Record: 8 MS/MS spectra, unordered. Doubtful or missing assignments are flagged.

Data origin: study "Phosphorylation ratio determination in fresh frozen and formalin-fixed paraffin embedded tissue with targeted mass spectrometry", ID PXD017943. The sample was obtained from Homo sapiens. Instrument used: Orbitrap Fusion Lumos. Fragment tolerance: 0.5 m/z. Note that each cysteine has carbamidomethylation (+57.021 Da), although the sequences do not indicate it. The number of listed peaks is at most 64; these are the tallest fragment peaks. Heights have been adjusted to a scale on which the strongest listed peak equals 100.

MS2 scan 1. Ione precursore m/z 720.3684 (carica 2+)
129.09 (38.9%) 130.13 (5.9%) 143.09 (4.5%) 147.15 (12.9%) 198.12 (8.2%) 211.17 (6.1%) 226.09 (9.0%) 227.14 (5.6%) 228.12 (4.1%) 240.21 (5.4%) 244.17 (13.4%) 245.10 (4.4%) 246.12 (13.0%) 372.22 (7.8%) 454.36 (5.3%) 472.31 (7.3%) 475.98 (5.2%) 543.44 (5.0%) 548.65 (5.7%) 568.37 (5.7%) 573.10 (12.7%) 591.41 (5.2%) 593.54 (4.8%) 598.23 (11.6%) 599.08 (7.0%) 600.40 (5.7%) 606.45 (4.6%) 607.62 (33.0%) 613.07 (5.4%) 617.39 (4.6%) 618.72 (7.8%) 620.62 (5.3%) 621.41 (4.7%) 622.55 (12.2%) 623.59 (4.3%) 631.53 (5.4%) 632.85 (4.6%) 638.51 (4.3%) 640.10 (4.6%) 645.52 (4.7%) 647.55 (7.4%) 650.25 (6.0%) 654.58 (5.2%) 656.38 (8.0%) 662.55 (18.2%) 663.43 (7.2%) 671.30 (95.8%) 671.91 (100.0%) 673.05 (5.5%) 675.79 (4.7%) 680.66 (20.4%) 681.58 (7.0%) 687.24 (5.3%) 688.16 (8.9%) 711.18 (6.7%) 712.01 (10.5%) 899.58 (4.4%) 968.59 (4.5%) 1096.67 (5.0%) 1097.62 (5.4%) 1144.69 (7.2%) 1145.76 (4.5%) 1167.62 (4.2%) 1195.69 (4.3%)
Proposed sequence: KDAGT[Phospho]YTLHIIK
Match confidence: 65%
Alternative assignments: KDAGTYT[Phospho]LHIIK 30%
The peaks do not settle the modification site.
Source protein: Pregnancy-specific beta-1-glycoprotein 9 (PSG9, Q00887); Protein's organism: Homo sapiens
Fragment annotation (best match): y1-H2O 129.09 | y1 147.15 | b2-H2O 226.09 | b2 244.17 | b4 372.22 | y5-NH3 606.45 | y11-H3PO4(2+) 607.62 | y11(2+) 656.38 | precursor-H3PO4(2+) 671.30 | a6 688.16 | b11-H3PO4 1195.69

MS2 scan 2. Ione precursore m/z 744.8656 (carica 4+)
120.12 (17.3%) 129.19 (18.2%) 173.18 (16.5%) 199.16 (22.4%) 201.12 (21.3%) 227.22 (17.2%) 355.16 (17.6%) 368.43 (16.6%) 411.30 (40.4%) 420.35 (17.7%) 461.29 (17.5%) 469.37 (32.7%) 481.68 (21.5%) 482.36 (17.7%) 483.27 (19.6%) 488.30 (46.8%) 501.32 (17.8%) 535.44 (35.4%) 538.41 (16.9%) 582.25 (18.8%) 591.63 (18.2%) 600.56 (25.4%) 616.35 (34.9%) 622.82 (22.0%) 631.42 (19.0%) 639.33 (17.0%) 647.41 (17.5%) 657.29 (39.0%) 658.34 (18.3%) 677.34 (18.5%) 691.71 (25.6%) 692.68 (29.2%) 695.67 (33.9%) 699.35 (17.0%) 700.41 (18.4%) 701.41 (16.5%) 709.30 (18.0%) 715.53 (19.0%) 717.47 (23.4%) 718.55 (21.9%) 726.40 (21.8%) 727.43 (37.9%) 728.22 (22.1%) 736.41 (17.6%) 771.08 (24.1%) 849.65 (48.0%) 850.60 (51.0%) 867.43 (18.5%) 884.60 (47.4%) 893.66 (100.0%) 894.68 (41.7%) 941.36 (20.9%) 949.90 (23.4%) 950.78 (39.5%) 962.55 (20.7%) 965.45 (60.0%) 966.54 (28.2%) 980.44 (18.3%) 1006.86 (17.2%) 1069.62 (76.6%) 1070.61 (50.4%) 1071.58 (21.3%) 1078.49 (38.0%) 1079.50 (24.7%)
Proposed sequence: FHDTSS[Phospho]PLLISGTSAAELPWAVKPEDK
Match confidence: 70%
Alternative assignments: FHDTS[Phospho]SPLLISGTSAAELPWAVKPEDK 20%
The peaks do not settle the modification site.
Source protein: Epidermal growth factor receptor substrate 15 (EPS15, P42566); Protein's organism: Homo sapiens
Fragment annotation (best match): imm(F) 120.12 | y1-H2O 129.19 | b4-H2O or b8(2+) 483.27 | y4 488.30 | b4 501.32 | y9(2+) 535.44 | y5 616.35 | b6-H3PO4 657.29 | b6-H3PO4 13C 658.34 | y6 715.53 | y13(2+) 727.43 | y14(2+) 771.08 | b8-H3PO4 867.43 | y17(2+) 893.66 | y18(2+) 949.90 | b8 965.45 | b8 13C 966.54 | b9-H3PO4 980.44 | y19(2+) 1006.86 | y9 1069.62 | y9 13C 1070.61 | b9 1078.49 | b9 13C 1079.50

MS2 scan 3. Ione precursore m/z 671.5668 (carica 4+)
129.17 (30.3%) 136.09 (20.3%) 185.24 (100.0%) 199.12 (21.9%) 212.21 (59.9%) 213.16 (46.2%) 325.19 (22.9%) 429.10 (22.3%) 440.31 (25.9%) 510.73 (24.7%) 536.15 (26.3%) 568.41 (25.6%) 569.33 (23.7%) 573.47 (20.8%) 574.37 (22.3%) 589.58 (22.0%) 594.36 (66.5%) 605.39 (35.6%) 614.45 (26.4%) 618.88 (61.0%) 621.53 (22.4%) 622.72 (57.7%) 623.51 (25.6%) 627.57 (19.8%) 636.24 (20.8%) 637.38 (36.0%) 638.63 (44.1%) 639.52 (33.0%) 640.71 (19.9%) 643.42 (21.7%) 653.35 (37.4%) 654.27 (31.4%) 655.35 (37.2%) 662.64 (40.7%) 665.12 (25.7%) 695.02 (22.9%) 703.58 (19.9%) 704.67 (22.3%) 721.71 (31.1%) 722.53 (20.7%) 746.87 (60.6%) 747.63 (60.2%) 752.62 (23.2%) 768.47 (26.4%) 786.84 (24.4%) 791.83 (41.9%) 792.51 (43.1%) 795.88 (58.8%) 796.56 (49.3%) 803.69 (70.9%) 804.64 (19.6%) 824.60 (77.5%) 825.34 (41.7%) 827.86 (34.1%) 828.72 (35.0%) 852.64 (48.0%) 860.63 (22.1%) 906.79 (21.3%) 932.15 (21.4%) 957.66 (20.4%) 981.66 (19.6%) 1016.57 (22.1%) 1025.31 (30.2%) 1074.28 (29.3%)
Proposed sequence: unidentified

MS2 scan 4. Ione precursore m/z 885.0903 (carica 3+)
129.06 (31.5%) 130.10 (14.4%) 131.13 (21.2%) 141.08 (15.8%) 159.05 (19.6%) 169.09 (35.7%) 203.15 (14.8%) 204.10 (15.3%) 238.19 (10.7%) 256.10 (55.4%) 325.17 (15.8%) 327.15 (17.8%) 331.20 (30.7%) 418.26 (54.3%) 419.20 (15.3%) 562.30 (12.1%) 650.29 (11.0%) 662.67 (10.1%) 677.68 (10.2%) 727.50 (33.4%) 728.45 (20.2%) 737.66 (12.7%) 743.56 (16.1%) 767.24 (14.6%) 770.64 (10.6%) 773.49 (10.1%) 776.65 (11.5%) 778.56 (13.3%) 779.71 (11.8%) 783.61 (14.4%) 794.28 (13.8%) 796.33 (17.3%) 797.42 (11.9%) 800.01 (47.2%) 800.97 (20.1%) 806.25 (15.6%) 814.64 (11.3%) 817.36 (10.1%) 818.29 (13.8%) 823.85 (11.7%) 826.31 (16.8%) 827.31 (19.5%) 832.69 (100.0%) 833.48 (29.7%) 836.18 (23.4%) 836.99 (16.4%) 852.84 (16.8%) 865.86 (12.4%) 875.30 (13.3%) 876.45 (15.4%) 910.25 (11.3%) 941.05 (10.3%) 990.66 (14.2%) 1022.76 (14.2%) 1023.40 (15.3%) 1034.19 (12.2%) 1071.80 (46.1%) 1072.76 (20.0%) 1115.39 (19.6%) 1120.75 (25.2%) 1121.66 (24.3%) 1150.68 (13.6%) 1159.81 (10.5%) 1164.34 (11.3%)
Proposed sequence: SAPASPVQS[Phospho]PAKEAETKS[Phospho]PLVSPSK
Match confidence: 35%
Alternative assignments: SAPAS[Phospho]PVQSPAKEAETKS[Phospho]PLVSPSK 35%; SAPASPVQS[Phospho]PAKEAET[Phospho]KSPLVSPSK 10%; SAPASPVQSPAKEAET[Phospho]KS[Phospho]PLVSPSK 10%
The peaks do not settle the modification site.
Source protein: Beta-adducin (ADD2, P35612); Protein's organism: Homo sapiens
Fragment annotation (best match): y1-H2O 129.06 | a2 131.13 | b2-H2O 141.08 | b2 159.05 | b3 256.10 | b4 327.15 | y3 331.20 | y4 418.26 | y4 13C 419.20 | y10(2+) 562.30 | y12(2+) 662.67 | y7 727.50 | y7 13C 728.45 | y22(3+) or y23-H3PO4(3+) 800.01 | y23(3+) 832.69 | y8-H2O 876.45 | y18(2+) 1022.76 | y19(2+) or y20-H3PO4(2+) 1071.80 | y20(2+) 1120.75 | y22-H3PO4(2+) 1150.68 | y21(2+) 1164.34

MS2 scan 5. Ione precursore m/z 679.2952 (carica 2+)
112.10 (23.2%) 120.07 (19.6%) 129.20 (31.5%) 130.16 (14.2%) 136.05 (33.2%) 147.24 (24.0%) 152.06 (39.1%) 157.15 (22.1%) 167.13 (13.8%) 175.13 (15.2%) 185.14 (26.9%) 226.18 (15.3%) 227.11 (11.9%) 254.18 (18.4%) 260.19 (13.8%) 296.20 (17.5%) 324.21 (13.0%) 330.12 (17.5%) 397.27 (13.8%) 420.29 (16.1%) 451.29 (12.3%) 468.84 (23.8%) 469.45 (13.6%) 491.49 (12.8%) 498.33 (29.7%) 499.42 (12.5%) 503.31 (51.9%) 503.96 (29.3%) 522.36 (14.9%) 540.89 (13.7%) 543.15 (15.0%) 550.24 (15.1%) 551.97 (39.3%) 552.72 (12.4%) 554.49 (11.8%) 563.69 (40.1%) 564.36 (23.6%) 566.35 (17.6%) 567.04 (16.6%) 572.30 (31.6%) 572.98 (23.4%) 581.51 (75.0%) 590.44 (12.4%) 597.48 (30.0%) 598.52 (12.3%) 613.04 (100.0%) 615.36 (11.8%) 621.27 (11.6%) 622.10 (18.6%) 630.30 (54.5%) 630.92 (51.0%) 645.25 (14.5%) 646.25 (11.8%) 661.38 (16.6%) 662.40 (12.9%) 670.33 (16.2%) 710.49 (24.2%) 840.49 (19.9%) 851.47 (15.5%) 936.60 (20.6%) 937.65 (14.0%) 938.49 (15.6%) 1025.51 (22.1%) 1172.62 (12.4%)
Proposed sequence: SS[Phospho]S[Phospho]PELVTHLK
Match confidence: 70%
Alternative assignments: S[Phospho]SS[Phospho]PELVTHLK 30%
The peaks do not settle the modification site.
Source protein: Rho GTPase-activating protein 1 (ARHGAP1, Q07960); Protein's organism: Homo sapiens
Fragment annotation (best match): y1-H2O 129.20 | y1 147.24 | b2-H3PO4 157.15 | y2 260.19 | b3-H3PO4 324.21 | y3 397.27 | y7(2+) 420.29 | y8(2+) 468.84 | y4 498.33 | y4 13C 499.42 | y9-H3PO4(2+) 503.31 | b5-H3PO4 550.24 | y5 597.48 | y5 13C 598.52 | precursor-H3PO4(2+) 630.30 | precursor-H2O(2+) 670.33 | y6 710.49 | y8 936.60 | y8 13C 937.65 | y10-H3PO4 1172.62

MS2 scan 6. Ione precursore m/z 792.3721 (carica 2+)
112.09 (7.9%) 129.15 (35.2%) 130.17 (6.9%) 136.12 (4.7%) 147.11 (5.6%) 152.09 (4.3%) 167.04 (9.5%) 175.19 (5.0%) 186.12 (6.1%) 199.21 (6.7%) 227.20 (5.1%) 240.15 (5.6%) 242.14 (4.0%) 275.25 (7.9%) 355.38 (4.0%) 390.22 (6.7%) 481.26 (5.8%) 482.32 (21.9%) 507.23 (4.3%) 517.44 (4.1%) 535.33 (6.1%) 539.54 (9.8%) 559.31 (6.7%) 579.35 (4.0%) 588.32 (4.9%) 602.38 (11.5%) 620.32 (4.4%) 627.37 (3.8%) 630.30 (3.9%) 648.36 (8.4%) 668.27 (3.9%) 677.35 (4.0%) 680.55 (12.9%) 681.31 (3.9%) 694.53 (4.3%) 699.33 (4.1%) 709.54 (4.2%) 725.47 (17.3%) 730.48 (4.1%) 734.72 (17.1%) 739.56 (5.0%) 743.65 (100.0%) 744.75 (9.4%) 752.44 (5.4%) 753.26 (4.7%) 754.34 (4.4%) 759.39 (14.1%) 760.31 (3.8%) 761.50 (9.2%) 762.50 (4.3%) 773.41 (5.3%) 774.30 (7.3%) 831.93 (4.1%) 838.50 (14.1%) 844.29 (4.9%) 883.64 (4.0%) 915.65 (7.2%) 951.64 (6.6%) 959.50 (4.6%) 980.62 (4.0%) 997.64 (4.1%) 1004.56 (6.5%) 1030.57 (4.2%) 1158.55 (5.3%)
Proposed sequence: GS[Phospho]PSSHLLGADHGLR
Match confidence: 75%
Alternative assignments: GSPS[Phospho]SHLLGADHGLR 15%; GSPSS[Phospho]HLLGADHGLR 5%
The peaks do not settle the modification site.
Source protein: Pre-mRNA-processing factor 40 homolog B (PRPF40B, Q6NWY9); Protein's organism: Homo sapiens
Fragment annotation (best match): y1 175.19 | y4 482.32 | b6-H3PO4 535.33 | b7-H3PO4 648.36 | y6 668.27 | y13(2+) 680.55 | y7 725.47 | precursor-H3PO4(2+) 743.65 | b8-H3PO4 761.50 | b8-H3PO4 13C 762.50 | y8 838.50 | y9 951.64 | a10 959.50 | b11-H3PO4 1004.56

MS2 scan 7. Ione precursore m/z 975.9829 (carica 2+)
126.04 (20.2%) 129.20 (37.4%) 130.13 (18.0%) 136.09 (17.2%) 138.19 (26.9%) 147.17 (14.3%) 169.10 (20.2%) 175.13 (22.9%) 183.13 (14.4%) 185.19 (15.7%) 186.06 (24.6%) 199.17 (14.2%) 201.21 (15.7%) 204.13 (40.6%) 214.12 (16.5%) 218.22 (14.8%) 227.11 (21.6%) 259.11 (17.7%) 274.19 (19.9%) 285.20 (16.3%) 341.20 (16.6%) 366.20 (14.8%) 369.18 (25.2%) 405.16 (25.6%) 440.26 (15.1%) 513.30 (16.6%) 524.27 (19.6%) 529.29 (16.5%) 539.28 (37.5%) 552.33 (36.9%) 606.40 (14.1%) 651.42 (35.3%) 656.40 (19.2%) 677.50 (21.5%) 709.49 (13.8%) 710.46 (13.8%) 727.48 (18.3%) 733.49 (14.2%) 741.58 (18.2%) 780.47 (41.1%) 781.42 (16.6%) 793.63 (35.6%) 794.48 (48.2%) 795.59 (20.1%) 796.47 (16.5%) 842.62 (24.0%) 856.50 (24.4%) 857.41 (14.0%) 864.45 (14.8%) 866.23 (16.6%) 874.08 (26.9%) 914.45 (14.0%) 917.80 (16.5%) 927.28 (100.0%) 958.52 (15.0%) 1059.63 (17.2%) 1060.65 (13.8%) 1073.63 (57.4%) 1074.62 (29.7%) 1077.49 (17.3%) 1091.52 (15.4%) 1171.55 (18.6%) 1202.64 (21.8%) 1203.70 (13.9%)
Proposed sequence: APVHFVEPLS[Phospho]PTGVAGHR
Match confidence: 85%
Alternative assignments: APVHFVEPLSPT[Phospho]GVAGHR 10%
The peaks do not settle the modification site.
Monoisotopic mass: 1949.9513 Da; Source protein: Calmodulin-regulated spectrin-associated protein 1 (CAMSAP1, Q5T5Y3); Protein's organism: Homo sapiens
Fragment annotation (best match): b2 169.10 | y1 175.13 | y3 369.18 | b4 405.16 | y4 440.26 | a5 524.27 | y5 539.28 | b5 552.33 | b6 651.42 | b7 780.47 | b7 13C 781.42 | y15-H3PO4(2+) 793.63 | y8 794.48 | y8 13C 795.59 | y15(2+) 842.62 | precursor-H3PO4(2+) 927.28 | b10-H3PO4 1059.63 | b10-H3PO4 13C 1060.65 | y11-H3PO4 1073.63 | y11 1171.55 | y12-H3PO4 1202.64 | y12-H3PO4 13C 1203.70

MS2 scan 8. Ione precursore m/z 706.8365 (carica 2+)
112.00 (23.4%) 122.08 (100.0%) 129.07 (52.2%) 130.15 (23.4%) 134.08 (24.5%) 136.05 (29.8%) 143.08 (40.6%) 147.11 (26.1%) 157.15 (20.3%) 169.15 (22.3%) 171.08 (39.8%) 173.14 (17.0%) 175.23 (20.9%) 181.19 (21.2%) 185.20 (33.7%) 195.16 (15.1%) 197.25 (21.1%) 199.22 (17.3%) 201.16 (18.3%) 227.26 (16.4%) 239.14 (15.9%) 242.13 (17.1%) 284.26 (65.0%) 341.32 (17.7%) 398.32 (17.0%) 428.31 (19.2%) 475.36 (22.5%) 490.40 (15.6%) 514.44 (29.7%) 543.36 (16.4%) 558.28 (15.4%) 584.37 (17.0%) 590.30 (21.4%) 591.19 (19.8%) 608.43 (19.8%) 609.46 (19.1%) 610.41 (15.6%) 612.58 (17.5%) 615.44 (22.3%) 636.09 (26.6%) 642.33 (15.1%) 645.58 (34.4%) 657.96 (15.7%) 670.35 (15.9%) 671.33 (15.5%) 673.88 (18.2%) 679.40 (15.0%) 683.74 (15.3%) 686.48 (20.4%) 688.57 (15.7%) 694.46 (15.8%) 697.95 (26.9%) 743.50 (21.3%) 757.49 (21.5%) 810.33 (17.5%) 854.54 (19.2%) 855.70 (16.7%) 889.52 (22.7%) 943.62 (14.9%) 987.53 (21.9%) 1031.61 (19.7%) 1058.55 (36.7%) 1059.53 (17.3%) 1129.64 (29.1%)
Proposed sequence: GILAADEST[Phospho]GSIAK
Match confidence: 90%
Monoisotopic mass: 1411.6596 Da
Fragment annotation: y1-H2O 129.07 | a2 143.08 | y1 147.11 | b2 171.08 | b3 284.26 | a5 398.32 | y5 475.36 | y7-H3PO4 645.58 | precursor-H3PO4(2+) 657.96 | b7 670.35 | precursor-H2O(2+) 697.95 | y7 743.50 | b8 757.49 | y9-H3PO4 889.52 | y9 987.53 | y11-H3PO4 1031.61 | y10 1058.55 | y10 13C 1059.53 | y11 1129.64